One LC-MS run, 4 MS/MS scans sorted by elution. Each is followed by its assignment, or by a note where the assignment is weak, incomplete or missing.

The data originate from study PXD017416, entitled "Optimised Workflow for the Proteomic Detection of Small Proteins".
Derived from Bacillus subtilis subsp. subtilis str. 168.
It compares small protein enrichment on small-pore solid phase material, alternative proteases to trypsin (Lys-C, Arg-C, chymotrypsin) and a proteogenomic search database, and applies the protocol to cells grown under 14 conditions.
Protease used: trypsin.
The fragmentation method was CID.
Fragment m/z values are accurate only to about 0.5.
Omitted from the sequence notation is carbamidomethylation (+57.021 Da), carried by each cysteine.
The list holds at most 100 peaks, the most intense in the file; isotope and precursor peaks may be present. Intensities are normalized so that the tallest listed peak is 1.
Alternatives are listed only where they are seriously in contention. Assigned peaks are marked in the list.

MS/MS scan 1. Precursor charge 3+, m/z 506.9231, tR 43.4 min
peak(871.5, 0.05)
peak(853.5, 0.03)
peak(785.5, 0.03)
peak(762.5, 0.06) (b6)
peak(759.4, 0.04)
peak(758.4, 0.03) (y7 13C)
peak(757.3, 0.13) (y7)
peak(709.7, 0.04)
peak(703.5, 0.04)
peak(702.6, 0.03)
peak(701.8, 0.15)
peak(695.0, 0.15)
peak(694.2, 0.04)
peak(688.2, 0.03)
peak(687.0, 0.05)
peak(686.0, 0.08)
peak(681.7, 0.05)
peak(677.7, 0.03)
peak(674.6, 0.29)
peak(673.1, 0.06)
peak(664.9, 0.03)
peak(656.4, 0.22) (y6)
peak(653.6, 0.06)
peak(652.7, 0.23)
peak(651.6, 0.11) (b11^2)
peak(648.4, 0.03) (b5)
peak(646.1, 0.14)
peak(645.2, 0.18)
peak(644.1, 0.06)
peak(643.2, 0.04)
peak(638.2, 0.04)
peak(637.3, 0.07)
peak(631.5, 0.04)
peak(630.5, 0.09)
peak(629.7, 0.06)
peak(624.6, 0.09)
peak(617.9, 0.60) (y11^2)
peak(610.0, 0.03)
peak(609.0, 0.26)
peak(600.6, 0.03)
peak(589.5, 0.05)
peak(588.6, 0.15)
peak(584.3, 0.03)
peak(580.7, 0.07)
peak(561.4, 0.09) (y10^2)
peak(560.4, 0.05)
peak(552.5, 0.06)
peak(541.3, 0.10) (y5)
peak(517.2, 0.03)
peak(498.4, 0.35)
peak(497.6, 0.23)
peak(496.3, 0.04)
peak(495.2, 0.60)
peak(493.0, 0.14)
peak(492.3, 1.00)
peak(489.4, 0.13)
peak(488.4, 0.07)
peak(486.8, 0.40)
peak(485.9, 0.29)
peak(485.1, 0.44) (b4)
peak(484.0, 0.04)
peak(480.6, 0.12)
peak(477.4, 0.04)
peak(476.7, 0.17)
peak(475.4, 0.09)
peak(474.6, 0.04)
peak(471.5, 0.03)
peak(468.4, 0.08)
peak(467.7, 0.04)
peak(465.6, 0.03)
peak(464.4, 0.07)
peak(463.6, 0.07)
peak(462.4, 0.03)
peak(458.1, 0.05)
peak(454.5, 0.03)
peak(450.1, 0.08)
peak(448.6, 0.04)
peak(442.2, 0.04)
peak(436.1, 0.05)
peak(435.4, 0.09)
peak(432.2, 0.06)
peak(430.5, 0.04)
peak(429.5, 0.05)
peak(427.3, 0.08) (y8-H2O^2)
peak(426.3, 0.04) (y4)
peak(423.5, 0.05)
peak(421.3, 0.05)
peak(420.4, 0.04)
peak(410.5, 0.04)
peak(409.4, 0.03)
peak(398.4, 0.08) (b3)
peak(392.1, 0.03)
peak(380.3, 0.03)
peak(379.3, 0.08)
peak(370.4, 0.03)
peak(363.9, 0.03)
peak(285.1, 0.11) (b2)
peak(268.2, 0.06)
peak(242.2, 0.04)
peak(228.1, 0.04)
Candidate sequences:
* [Carbamyl]-IKLSYNTDDAHAK, 0.80
* IK[Carbamyl]LSYNTDDAHAK, 0.10
The peaks do not settle the modification site.
Protein match: Oligopeptide-binding protein OppA (oppA, P24141)

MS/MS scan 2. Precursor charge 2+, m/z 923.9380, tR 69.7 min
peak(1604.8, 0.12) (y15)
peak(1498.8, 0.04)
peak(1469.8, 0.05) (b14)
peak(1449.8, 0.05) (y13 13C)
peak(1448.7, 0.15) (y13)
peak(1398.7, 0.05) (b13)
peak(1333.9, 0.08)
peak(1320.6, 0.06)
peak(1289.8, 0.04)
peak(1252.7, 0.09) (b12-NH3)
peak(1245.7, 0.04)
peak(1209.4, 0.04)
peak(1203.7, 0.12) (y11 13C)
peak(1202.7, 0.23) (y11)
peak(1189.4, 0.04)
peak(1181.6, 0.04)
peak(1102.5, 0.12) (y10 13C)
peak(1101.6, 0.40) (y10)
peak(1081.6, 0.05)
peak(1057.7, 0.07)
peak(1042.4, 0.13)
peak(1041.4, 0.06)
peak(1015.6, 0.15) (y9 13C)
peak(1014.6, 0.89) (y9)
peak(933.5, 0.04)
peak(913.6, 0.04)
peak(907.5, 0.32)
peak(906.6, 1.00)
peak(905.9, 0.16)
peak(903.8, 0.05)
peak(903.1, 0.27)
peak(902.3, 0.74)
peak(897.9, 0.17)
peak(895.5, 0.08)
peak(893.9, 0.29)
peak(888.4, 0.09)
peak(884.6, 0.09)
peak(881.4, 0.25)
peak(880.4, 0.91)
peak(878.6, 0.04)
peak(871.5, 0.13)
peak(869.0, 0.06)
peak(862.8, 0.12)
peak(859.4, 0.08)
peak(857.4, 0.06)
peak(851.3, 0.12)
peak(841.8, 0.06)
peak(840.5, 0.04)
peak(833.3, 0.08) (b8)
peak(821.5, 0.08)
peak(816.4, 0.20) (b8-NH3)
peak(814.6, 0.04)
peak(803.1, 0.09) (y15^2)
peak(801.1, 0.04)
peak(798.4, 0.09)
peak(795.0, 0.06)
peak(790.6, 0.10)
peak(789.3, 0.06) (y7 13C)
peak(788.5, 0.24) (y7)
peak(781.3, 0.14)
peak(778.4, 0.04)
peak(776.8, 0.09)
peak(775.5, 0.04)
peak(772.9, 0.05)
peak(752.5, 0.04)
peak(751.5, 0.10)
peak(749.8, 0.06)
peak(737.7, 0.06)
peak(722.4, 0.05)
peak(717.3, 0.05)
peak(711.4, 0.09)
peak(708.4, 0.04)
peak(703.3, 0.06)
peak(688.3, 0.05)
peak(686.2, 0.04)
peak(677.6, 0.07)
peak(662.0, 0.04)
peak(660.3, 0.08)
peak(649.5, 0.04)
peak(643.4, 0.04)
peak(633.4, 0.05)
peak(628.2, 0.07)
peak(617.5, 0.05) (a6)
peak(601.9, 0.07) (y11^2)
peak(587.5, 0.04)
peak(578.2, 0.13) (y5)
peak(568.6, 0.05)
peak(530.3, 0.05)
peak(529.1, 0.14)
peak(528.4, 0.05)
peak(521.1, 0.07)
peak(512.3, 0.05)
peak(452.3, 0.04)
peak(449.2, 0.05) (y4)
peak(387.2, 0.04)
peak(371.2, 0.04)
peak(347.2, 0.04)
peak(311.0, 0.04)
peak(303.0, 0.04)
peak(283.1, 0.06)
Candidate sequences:
* K[Carbamyl]AGVDMTSPEPIEAACK, 0.75
* [Carbamyl]-KAGVDMTSPEPIEAACK, 0.10
The peaks do not settle the modification site.
Protein match: Oligopeptidase PepF (pepF, O31605)

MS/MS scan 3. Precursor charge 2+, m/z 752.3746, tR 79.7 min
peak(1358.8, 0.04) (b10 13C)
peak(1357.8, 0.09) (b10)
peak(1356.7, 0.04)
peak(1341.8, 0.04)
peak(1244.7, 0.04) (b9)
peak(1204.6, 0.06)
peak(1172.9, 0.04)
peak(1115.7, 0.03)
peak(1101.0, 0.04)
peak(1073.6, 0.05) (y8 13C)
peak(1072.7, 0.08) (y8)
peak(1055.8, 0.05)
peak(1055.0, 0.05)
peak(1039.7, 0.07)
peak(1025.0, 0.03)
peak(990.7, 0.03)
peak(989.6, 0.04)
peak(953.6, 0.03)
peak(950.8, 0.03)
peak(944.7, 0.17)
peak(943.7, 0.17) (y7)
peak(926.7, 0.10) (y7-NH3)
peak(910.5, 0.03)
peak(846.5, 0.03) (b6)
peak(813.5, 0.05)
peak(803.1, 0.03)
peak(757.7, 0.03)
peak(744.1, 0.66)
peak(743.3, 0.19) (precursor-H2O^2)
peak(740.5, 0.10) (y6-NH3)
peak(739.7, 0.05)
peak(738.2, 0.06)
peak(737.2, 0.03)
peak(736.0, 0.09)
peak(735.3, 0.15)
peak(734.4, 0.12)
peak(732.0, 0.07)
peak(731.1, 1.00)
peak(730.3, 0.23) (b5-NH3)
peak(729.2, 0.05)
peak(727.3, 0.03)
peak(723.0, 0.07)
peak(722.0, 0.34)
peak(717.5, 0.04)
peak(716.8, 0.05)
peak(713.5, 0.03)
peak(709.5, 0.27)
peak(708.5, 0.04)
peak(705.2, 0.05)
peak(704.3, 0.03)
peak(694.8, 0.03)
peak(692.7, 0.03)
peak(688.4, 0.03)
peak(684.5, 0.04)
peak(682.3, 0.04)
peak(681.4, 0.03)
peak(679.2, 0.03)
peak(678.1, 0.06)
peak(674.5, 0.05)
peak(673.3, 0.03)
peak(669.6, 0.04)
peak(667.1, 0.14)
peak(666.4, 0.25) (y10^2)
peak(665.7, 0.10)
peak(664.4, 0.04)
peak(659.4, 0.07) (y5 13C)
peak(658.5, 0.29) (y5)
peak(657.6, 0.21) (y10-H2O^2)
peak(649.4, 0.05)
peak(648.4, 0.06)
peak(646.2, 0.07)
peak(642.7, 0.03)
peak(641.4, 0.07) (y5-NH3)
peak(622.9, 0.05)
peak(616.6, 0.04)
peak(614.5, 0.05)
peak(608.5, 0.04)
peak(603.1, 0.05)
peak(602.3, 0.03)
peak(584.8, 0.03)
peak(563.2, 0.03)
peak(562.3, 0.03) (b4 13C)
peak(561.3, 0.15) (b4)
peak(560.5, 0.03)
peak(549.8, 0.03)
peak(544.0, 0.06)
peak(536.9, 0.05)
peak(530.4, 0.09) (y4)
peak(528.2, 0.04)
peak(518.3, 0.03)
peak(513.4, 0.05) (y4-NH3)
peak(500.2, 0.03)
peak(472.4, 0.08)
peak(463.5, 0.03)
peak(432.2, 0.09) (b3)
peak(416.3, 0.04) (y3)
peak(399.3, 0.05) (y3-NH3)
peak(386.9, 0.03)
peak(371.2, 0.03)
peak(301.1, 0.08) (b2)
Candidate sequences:
* [Carbamyl]-EQMEWVQNRIK, 0.90
Theoretical neutral mass: 1502.7300 Da
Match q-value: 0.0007
Protein match: Dihydroorotase (pyrC, P25995)

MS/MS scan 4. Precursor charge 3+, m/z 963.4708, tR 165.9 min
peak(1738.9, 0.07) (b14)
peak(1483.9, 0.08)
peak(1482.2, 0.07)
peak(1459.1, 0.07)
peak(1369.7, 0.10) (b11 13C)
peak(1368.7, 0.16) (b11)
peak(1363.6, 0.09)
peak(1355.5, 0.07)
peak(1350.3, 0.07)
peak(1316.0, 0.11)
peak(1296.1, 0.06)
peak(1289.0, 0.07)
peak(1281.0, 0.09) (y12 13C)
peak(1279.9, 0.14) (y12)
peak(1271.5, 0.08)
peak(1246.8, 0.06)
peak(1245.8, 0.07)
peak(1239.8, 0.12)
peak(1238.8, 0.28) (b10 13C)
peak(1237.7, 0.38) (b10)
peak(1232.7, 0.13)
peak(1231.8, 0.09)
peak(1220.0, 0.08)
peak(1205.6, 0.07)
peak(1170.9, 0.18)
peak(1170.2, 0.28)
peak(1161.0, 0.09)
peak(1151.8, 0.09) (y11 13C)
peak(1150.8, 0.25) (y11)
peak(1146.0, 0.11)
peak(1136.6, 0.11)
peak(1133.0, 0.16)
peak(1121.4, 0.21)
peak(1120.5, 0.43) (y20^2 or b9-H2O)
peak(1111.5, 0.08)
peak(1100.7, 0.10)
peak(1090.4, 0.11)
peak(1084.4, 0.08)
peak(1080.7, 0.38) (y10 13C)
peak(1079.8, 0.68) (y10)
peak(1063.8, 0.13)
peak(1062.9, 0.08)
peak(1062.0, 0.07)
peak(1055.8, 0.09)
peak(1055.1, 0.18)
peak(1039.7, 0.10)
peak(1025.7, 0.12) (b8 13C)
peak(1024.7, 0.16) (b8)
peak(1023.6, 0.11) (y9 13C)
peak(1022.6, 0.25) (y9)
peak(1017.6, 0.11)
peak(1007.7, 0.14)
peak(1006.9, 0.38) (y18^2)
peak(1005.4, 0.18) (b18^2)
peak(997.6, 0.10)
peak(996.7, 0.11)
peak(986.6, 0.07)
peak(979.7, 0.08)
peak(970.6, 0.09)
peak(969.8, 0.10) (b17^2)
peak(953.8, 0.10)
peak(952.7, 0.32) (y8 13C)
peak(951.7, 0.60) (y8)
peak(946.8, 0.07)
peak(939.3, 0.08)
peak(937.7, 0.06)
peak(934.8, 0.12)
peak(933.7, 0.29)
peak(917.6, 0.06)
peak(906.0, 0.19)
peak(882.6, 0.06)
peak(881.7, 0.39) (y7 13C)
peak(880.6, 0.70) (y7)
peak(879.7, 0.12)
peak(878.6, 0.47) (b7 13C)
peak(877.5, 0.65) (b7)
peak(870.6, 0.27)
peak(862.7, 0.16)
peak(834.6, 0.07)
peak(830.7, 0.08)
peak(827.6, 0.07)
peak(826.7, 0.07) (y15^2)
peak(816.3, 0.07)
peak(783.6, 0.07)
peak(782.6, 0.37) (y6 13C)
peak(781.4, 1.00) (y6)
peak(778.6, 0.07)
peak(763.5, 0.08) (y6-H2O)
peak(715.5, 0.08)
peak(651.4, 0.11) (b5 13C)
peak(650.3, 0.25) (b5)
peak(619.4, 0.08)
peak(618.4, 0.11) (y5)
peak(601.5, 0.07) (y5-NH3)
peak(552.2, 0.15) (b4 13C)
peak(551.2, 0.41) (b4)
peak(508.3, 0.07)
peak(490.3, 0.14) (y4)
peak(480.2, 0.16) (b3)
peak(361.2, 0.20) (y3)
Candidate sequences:
* [Carbamyl]-FCEAVNLFNVMLQEAGAAVYQETLK, 0.90
Theoretical neutral mass: 2887.3885 Da
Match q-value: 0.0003
Protein match: Probable flavodoxin 1 (ykuN, O34737)